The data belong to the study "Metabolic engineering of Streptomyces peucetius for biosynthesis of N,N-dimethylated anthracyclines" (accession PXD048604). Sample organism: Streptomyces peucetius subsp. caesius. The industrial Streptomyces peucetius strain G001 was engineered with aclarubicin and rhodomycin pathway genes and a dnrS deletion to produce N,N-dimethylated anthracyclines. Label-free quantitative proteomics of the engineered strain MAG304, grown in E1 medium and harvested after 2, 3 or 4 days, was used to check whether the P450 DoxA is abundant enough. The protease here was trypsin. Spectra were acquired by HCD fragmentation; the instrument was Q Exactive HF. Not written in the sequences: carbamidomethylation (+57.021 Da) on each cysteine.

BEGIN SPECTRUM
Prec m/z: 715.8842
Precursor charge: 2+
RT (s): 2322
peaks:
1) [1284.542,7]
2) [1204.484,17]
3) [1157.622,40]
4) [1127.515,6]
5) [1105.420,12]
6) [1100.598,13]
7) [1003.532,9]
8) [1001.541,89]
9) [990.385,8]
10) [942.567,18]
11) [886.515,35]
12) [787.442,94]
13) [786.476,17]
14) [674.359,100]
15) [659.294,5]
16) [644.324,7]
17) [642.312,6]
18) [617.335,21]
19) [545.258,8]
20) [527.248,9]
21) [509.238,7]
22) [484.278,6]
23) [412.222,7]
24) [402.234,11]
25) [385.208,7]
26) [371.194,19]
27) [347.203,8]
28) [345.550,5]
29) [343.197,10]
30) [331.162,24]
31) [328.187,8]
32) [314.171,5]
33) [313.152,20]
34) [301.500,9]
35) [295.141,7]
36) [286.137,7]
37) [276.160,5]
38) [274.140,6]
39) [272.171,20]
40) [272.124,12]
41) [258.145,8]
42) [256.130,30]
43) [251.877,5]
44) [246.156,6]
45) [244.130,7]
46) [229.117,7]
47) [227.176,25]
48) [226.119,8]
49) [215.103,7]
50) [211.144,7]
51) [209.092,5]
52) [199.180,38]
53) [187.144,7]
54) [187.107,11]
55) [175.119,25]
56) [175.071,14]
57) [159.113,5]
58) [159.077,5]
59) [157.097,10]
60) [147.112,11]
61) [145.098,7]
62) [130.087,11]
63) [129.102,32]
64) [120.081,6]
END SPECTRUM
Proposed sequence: SSVGVDVIGGNVATR
Chance of being right: 0.99
PTMs: none
Elemental formula: C59H103N19O22
Precursor mass error: +0.9 ppm
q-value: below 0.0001
Protein match: Inosine-5'-monophosphate dehydrogenase (guaB, A0ABY6IA49)
Location: 272-286
Neutral mass: 1429.754 Da
Peak assignments: y1+ at 175.12, y3+ at 347.20, y6+ at 617.34, y7+ at 674.36, y8+ at 787.44, y9+ at 886.52, y10+ at 1001.54, y11+ at 1100.60, y12+ at 1157.62, b2+ at 175.07, b3+ at 274.14, b4+ at 331.16, b6+ at 545.26, b7+ at 644.32, b3-H2O+ at 256.13, b4-H2O+ at 313.15, b5-H2O+ at 412.22, b6-H2O+ at 527.25, internal VG-CO at 129.10, internal VG at 157.10, internal SV-CO at 159.11, internal SV at 187.11, internal VD at 215.10, internal SVG-H2O at 226.12, internal SVG at 244.13, internal GVD at 272.12, internal VDV at 314.17, internal DVI at 328.19, internal SVGV at 343.20, internal VGVD at 371.19, internal DVIG at 385.21